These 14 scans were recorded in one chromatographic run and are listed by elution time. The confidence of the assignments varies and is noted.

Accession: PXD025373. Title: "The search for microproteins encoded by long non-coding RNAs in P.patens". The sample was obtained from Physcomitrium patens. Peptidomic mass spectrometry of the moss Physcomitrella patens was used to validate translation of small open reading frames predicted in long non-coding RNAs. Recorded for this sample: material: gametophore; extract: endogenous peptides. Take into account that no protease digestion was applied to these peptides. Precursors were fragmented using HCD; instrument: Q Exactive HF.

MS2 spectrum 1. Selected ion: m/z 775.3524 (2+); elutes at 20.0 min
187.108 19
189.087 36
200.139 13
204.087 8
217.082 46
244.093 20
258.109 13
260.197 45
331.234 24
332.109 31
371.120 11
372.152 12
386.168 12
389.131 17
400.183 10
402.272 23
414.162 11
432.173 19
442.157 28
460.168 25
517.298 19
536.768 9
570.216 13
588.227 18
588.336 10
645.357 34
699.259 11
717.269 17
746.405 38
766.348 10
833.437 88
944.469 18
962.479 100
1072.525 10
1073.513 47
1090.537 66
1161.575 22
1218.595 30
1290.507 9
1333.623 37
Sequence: SEDGAQESTGADAAKI
How sure: 0.99
Other contenders: none found
Molecular formula: C61H100N18O29; Mass error: -0.1 ppm; Backbone bonds with an ion: 13 of 15; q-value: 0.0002; Organism: Physcomitrium patens; Measured neutral mass: 1548.690 Da
Assigned peaks: 962.479 is y10 | 833.437 is y9 | 1090.537 is y11 | 1073.513 is y11-NH3 | 217.082 is b2 | 260.197 is y2 | 746.405 is y8 | 1333.623 is y14 | 189.087 is a2 | 645.357 is y7 | 332.109 is b3 | 1218.595 is y13 | 442.157 is b5-H2O | 460.168 is b5 | 331.234 is y3 | 402.272 is y4 | 1161.575 is y12 | 244.093 is internal DGA | 517.298 is y5 | 432.173 is a5 | 944.469 is y10-H2O | 588.227 is b6 | 717.269 is b7 | 389.131 is b4 | 258.109 is internal QE | 570.216 is b6-H2O | 200.139 is internal AK | 372.152 is internal DGAQ | 386.168 is internal GAQE | 371.120 is b4-H2O | 699.259 is b7-H2O | 588.336 is y6 | 766.348 is parent-H2O 2+ | 1072.525 is y11-H2O | 1290.507 is b14 | 536.768 is y11-H2O 2+

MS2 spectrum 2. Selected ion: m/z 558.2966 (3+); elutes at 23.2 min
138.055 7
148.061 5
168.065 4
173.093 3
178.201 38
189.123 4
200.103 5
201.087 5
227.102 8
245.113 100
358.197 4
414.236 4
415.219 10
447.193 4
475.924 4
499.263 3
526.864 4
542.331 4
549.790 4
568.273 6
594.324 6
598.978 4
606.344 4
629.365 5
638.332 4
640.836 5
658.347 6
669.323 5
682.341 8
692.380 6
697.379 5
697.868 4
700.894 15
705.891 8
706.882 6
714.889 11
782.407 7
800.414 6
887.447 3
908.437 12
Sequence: EAQKETLSKTAQLPE
How sure: 0.99
Other contenders: none found
Molecular formula: C71H121N19O27; Mass error: +0.0 ppm; Backbone bonds with an ion: 7 of 14; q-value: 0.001; Measured neutral mass: 1671.868 Da
Assigned peaks: 245.113 is y2 | 714.889 is b13 2+ | 227.102 is y2-H2O | 782.407 is b7-H2O | 800.414 is b7 | 568.273 is b5-H2O | 658.347 is y6 | 148.061 is y1 | 201.087 is b2 | 200.103 is internal AQ | 669.323 is b6-H2O | 358.197 is y3 | 549.790 is b10-H2O 2+ | 414.236 is internal TAQL | 173.093 is a2 | 887.447 is b8

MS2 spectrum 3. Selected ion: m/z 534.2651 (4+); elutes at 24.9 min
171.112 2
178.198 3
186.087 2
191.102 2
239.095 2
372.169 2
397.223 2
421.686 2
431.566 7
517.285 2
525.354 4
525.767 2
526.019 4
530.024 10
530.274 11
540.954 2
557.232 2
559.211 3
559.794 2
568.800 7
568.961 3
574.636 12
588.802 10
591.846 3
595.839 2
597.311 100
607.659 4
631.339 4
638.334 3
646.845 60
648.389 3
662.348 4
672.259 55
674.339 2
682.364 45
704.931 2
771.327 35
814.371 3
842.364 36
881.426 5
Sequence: [+42.0106]-ADRGDDVAVGASRHERNPLG
How sure: 0.90
Other contenders: none found
Molecular formula: C86H140N32O32; Mass error: +0.1 ppm; Backbone bonds with an ion: 7 of 19; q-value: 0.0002; Organism: Physcomitrium patens; Measured neutral mass: 2133.031 Da
Assigned peaks: 597.311 is y11 2+ | 646.845 is y12 2+ | 672.259 is b6 | 682.364 is y13 2+ | 842.364 is b8 | 771.327 is b7 | 588.802 is y11-NH3 2+ | 568.800 is y10 2+ | 431.566 is y12 3+ | 638.334 is y12-NH3 2+ | 814.371 is a8 | 674.339 is y19 3+ | 559.794 is y10-H2O 2+ | 557.232 is b5 | 421.686 is b8 2+ | 171.112 is y2-H2O

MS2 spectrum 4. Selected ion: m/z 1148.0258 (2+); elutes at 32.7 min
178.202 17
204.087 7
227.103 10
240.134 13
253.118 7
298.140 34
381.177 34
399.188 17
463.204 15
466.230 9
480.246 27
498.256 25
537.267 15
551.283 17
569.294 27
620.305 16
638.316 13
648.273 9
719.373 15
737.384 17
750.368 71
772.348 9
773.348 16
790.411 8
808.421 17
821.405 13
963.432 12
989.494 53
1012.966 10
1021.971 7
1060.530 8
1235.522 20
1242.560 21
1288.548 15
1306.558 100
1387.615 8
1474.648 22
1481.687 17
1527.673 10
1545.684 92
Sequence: TGPASKDDSTM[+15.9949]QAPAAPEATVAY
How sure: 0.90
Other contenders: none found
Molecular formula: C96H151N25O38S; Mass error: -0.1 ppm; Backbone bonds with an ion: 6 of 22; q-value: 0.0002; Organism: Physcomitrium patens; Measured neutral mass: 2294.037 Da
Assigned peaks: 1306.558 is b13 | 1545.684 is b16 | 750.368 is y7 | 989.494 is y10 | 298.140 is internal APE | 569.294 is internal PEATVA | 498.256 is internal PEATV | 1474.648 is b15 | 1242.560 is b13-CH4SO | 1235.522 is b12 | 1481.687 is b16-CH4SO | 399.188 is internal PEAT | 773.348 is b16 2+ | 537.267 is internal PAAPEA | 1288.548 is b13-H2O | 821.405 is y8 | 240.134 is internal APA | 963.432 is b20-H2O 2+ | 1527.673 is b16-H2O | 227.103 is internal PE | 1012.966 is b21-H2O 2+ | 466.230 is internal PAAPE | 772.348 is b8 | 1060.530 is y11 | 1021.971 is b21 2+ | 253.118 is y2

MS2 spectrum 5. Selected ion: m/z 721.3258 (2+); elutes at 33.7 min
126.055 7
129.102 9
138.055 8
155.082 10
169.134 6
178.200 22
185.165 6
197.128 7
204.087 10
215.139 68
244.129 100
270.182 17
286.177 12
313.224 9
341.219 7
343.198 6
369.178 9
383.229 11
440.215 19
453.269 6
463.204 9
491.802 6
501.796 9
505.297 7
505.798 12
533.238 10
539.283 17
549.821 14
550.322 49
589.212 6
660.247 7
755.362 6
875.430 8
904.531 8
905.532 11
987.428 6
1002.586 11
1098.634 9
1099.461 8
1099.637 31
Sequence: DDTAADAPAAEAVPGA
How sure: 0.90
Other contenders: none found
Molecular formula: C59H92N16O26; Mass error: +0.1 ppm; Backbone bonds with an ion: 4 of 15; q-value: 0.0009; Organism: Physcomitrium patens; Measured neutral mass: 1440.637 Da
Assigned peaks: 244.129 is y3 | 440.215 is internal PAAEA | 539.283 is internal PAAEAV | 369.178 is internal PAAE | 1099.461 is b12 | 660.247 is b7 | 589.212 is b6 | 343.198 is y4

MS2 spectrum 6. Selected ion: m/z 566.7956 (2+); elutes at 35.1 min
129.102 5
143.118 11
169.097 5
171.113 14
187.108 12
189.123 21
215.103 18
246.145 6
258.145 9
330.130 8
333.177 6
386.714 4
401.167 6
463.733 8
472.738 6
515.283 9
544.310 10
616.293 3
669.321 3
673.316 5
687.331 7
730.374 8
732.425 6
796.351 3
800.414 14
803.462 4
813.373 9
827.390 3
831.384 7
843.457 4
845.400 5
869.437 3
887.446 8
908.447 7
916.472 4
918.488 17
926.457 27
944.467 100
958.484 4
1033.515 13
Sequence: VDDAKSALSGLG
How sure: 0.99
Other contenders: none found
Molecular formula: C47H81N13O19; Mass error: -0.5 ppm; Backbone bonds with an ion: 9 of 11; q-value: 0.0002; Organism: Physcomitrium patens; Measured neutral mass: 1131.577 Da
Assigned peaks: 944.467 is b10 | 926.457 is b10-H2O | 189.123 is y2 | 215.103 is b2 | 918.488 is y10 | 800.414 is b8 | 171.113 is y2-H2O | 1033.515 is y11 | 187.108 is a2 | 258.145 is internal LSG | 887.446 is b9 | 330.130 is b3 | 463.733 is b10-H2O 2+ | 687.331 is b7 | 472.738 is b10 2+ | 732.425 is y8 | 333.177 is y4 | 401.167 is b4 | 246.145 is y3 | 803.462 is y9 | 916.472 is a10 | 616.293 is b6 | 869.437 is b9-H2O | 669.321 is b7-H2O

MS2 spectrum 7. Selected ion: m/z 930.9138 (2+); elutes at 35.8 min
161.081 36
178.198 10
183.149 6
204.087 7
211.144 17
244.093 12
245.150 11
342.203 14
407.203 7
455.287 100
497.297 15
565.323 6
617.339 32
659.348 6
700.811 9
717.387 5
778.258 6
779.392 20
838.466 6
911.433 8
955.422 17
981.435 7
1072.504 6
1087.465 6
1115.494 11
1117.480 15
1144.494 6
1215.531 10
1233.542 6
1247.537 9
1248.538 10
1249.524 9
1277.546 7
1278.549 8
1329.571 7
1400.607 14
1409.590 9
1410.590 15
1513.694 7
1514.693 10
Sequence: VEEINHEEYANALNES
How sure: 0.60
Other contenders: none found
Measured neutral mass: 1859.813 Da
Assigned peaks: none made

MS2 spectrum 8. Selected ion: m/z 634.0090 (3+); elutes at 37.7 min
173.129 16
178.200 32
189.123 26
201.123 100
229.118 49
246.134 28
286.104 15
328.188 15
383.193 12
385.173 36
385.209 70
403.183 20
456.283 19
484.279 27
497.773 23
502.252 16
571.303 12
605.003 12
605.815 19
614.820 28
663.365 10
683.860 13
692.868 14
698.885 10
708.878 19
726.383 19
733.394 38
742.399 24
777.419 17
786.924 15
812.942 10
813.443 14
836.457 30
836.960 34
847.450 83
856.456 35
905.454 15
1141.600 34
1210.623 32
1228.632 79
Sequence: DIVGVPTSKRTAEQAASLG
How sure: 0.90
Other contenders: none found
Molecular formula: C80H138N24O29; Mass error: -0.5 ppm; Backbone bonds with an ion: 7 of 18; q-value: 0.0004; Measured neutral mass: 1899.005 Da
Assigned peaks: 201.123 is a2 | 847.450 is b17-H2O 2+ | 385.209 is b4 | 229.118 is b2 | 733.394 is b14-NH3 2+ | 856.456 is b17 2+ | 836.960 is y17 2+ 13C | 836.457 is y17 2+ | 484.279 is b5 | 189.123 is y2 | 456.283 is a5 | 708.878 is y14 2+ | 777.419 is b15 2+ | 786.924 is y16 2+ | 328.188 is b3 | 813.443 is b16 2+ 13C | 812.942 is b16 2+

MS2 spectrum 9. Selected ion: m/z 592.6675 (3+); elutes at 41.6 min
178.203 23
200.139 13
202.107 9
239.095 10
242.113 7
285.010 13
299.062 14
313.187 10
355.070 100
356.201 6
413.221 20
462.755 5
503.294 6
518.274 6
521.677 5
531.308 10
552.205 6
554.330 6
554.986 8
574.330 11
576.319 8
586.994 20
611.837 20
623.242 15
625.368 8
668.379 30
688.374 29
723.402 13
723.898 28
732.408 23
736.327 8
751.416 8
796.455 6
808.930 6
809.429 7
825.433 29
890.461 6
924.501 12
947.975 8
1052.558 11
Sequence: [+42.0106]-AAKQLAVQVHNAGGTLR
How sure: 0.99
Other contenders: none found
Molecular formula: C76H130N26O23; Mass error: +0.3 ppm; Backbone bonds with an ion: 12 of 16; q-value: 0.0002; Organism: Physcomitrium patens; Measured neutral mass: 1774.981 Da
Assigned peaks: 668.379 is y13 2+ | 825.433 is y8 | 688.374 is y7 | 723.898 is y14-NH3 2+ | 732.408 is y14 2+ | 413.221 is y8 2+ | 586.994 is parent-NH3 3+ | 611.837 is y12 2+ | 200.139 is internal AK | 723.402 is y14-H2O 2+ | 924.501 is y9 | 574.330 is y6 | 1052.558 is y10 | 313.187 is b3 | 531.308 is y15 3+ | 576.319 is y11 2+ | 554.986 is y16 3+ | 625.368 is b6 | 554.330 is b5 | 503.294 is y5 | 518.274 is y10-NH3 2+ | 796.455 is y15 2+ | 462.755 is y9 2+

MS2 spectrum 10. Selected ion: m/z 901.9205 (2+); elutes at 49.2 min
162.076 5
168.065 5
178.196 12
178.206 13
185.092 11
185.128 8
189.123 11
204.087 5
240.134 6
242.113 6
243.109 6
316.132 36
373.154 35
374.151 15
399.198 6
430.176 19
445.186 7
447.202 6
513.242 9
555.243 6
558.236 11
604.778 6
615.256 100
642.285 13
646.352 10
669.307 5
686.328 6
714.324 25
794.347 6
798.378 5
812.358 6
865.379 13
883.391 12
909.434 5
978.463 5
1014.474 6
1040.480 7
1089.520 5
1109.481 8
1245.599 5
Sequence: [+42.0106]-AAMGGQGVGGGGGQVESTALG
How sure: 0.90
Other contenders: none found
Molecular formula: C72H119N23O29S; Mass error: -0.0 ppm; Backbone bonds with an ion: 8 of 20; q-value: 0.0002; Organism: Physcomitrium patens; Measured neutral mass: 1801.826 Da
Assigned peaks: 615.256 is b7 | 316.132 is b3 | 373.154 is b4 | 714.324 is b8 | 430.176 is b5 | 374.151 is internal MGGQ | 189.123 is y2 | 558.236 is b6 | 185.092 is b2 | 185.128 is internal AL | 1109.481 is b14-H2O | 243.109 is internal GGQ | 686.328 is a8 | 1089.520 is y13 | 1245.599 is y15

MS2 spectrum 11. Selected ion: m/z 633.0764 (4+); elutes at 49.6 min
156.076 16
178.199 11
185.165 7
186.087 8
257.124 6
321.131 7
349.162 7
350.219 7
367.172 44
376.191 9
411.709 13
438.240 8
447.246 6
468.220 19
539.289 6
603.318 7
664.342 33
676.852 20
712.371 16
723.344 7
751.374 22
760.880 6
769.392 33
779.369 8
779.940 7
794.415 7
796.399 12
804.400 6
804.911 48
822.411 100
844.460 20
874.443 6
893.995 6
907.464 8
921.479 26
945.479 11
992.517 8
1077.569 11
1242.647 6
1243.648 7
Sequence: VLHQTGDAVANAFQGLKDPVTPNH
How sure: 0.99
Other contenders: none found
Molecular formula: C111H173N33O35; Mass error: -0.3 ppm; Backbone bonds with an ion: 15 of 23; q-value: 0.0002; Organism: Physcomitrium patens; Measured neutral mass: 2528.276 Da
Assigned peaks: 822.411 is b8 | 804.911 is y15 2+ | 367.172 is y3 | 664.342 is y6 | 769.392 is y14 2+ | 921.479 is b9 | 751.374 is b7 | 676.852 is y12 2+ | 468.220 is y4 | 156.076 is y1 | 712.371 is y13 2+ | 411.709 is b8 2+ | 796.399 is y15-NH3 2+ | 1077.569 is y10 | 376.191 is b7 2+ | 186.087 is internal AN | 992.517 is b10 | 907.464 is y8 | 779.369 is y7 | 603.318 is y11 2+ | 350.219 is b3 | 349.162 is y3-H2O | 185.165 is a2 | 794.415 is a8 | 804.400 is b8-H2O | 539.289 is y10 2+ | 760.880 is y14-NH3 2+ | 257.124 is internal ANA

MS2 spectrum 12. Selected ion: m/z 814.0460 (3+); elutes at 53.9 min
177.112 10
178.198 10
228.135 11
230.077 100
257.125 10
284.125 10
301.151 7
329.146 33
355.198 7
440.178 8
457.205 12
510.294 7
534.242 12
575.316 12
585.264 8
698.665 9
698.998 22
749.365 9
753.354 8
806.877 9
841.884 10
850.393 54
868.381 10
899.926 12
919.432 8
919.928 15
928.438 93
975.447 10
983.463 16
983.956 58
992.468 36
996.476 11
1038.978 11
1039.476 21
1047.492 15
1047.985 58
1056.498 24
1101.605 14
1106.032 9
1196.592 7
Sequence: DNVQQGVSDATESIKDSFSGNKN
How sure: 0.99
Other contenders: none found
Molecular formula: C99H158N30O42; Mass error: +0.5 ppm; Backbone bonds with an ion: 12 of 22; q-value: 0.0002; Organism: Physcomitrium patens; Measured neutral mass: 2439.116 Da
Assigned peaks: 230.077 is b2 | 928.438 is y18 2+ | 1047.985 is y20-NH3 2+ | 983.956 is y19-NH3 2+ | 850.393 is y16 2+ | 992.468 is y19 2+ | 329.146 is b3 | 1056.498 is y20 2+ | 983.463 is y19-H2O 2+ | 1047.492 is y20-H2O 2+ | 919.928 is y18-NH3 2+ | 457.205 is b4 | 899.926 is y17 2+ | 228.135 is internal VQ | 996.476 is y9 | 841.884 is y16-NH3 2+ | 257.125 is internal QQ | 868.381 is y8 | 1106.032 is y21 2+ | 749.365 is y14 2+ | 806.877 is y15 2+ | 919.432 is y18-H2O 2+ | 753.354 is y7 | 585.264 is b5 | 440.178 is b4-NH3 | 301.151 is a3 | 1196.592 is y11

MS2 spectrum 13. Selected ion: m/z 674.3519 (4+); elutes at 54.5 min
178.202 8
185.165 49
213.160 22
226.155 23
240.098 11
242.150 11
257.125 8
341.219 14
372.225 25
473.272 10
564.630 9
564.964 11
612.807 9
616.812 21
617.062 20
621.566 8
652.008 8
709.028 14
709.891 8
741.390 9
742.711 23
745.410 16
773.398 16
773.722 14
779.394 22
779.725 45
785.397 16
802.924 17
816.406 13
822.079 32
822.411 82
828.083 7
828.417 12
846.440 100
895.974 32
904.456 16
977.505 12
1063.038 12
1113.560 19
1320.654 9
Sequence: VLQQTGNYVSDAFNRAKETVTPKQ
How sure: 0.99
Other contenders: none found
Molecular formula: C117H188N34O39; Mass error: +0.4 ppm; Backbone bonds with an ion: 12 of 23; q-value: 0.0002; Organism: Physcomitrium patens; Measured neutral mass: 2693.378 Da
Assigned peaks: 846.440 is y15 2+ | 185.165 is a2 | 895.974 is y16 2+ | 372.225 is y3 | 742.711 is y20 3+ | 226.155 is internal PK | 213.160 is b2 | 1113.560 is y20 2+ | 802.924 is y14 2+ | 785.397 is y21 3+ | 745.410 is y13 2+ | 904.456 is b8 | 709.028 is y19 3+ | 341.219 is b3 | 828.417 is y22 3+ 13C | 1063.038 is y19 2+ | 977.505 is y17 2+ | 242.150 is internal LQ | 564.964 is y15 3+ 13C | 473.272 is y4 | 741.390 is b7 | 564.630 is y15 3+ | 257.125 is internal QQ | 709.891 is y12 2+ | 652.008 is y17 3+ | 828.083 is y22 3+

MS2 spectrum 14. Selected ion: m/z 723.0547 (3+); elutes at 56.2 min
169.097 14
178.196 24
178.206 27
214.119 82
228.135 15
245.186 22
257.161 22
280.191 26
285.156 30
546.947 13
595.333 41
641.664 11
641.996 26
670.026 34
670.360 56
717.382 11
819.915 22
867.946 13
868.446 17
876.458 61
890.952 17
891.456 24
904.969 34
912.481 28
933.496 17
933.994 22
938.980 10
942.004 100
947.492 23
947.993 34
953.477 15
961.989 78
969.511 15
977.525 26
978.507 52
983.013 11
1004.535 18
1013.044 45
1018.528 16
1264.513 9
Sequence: AAAAPERVPDMGKRNLMNLL
How sure: 0.90
Other contenders: none found
Molecular formula: C92H159N29O27S2; Mass error: +1.0 ppm; Backbone bonds with an ion: 7 of 19; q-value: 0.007; Measured neutral mass: 2166.142 Da
Assigned peaks: 942.004 is y16 2+ | 214.119 is b3 | 961.989 is b18 2+ | 978.507 is b10 | 1013.044 is y18 2+ | 595.333 is y10 2+ | 904.969 is b17 2+ | 285.156 is b4 | 977.525 is y17 2+ | 257.161 is a4 | 245.186 is y2 | 933.994 is y16-NH3 2+ 13C | 1004.535 is y18-NH3 2+ | 933.496 is y16-NH3 2+ | 1018.528 is b19 2+ | 228.135 is internal NL | 953.477 is b18-NH3 2+ | 169.097 is internal AP | 717.382 is parent-NH3 3+